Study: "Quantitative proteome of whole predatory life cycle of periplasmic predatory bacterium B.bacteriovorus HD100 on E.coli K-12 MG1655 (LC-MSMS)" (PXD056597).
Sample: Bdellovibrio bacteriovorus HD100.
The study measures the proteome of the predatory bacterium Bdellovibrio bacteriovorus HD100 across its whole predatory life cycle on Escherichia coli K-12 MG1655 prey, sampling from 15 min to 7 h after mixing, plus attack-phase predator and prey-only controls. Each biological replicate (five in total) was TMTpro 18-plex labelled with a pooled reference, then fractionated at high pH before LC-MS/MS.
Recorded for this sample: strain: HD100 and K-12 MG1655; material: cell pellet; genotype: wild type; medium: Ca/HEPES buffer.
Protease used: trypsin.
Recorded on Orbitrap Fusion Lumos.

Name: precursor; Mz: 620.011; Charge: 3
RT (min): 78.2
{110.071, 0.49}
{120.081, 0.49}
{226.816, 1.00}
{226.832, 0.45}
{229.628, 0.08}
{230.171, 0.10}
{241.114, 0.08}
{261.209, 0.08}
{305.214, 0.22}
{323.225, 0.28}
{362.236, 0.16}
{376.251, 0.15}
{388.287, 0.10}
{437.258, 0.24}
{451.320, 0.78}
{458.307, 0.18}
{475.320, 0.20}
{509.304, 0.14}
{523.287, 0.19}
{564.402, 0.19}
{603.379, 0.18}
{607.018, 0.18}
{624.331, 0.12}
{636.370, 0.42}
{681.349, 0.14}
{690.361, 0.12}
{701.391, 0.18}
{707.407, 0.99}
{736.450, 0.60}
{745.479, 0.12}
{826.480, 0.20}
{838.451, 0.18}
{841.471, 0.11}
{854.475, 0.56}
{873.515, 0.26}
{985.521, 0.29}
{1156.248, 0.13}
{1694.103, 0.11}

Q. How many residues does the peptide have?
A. 11 amino acid residues.

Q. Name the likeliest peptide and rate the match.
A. {"[+304.2071]-SMLAFMHDGIK[+304.2071]": "99%"}

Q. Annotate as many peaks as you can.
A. imm. H = 110.071; imm. F = 120.081; tag ion = 305.214; y5(2+) = 437.258; y1 = 451.320; b2 = 523.287; y2 = 564.402; b3 = 636.370; b4 = 707.407; y4 = 736.450; a5 = 826.480; b5 = 854.475; y5 = 873.515; b6 = 985.521

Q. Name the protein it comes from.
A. Activator of Hsp90 ATPase homologue 1/2-like C-terminal domain-containing protein (Bd3635, Q6MHB5), residues 177 to 187.

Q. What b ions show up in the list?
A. b2, b3, b4, b5 and b6.